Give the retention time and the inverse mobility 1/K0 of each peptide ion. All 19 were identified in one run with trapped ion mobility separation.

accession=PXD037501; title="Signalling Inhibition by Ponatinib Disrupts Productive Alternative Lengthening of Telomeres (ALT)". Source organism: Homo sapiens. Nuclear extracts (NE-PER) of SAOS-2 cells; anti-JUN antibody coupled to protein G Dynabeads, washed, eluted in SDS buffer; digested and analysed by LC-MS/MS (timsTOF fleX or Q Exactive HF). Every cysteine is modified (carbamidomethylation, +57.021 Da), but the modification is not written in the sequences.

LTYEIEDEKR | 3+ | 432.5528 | 21.7 min | 0.733
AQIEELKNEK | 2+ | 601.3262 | 13.3 min | 0.885
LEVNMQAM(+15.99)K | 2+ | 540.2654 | 22.1 min | 0.819
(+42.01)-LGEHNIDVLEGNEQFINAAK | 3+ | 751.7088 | 69.7 min | 0.847
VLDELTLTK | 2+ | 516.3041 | 43.9 min | 0.804
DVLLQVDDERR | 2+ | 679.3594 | 32.4 min | 0.930
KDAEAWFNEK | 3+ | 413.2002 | 25.7 min | 0.668
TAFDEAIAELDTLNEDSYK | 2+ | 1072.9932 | 81.9 min | 1.148
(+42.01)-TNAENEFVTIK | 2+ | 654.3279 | 47.2 min | 0.889
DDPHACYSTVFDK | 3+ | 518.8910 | 32.2 min | 0.737
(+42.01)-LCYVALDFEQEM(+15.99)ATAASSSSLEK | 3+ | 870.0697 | 80.4 min | 1.039
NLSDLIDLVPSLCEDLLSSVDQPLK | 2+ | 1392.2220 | 94.1 min | 1.407
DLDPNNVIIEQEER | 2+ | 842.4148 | 52.2 min | 0.997
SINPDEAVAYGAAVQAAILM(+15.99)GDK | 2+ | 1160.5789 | 81.2 min | 1.198
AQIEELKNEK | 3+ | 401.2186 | 13.2 min | 0.723
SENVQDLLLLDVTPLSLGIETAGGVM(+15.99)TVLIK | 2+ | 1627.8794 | 93.9 min | 1.497
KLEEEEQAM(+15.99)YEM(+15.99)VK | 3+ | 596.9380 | 21.2 min | 0.823
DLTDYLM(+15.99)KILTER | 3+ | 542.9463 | 83.3 min | 0.769
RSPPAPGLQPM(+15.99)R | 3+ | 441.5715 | 14.5 min | 0.744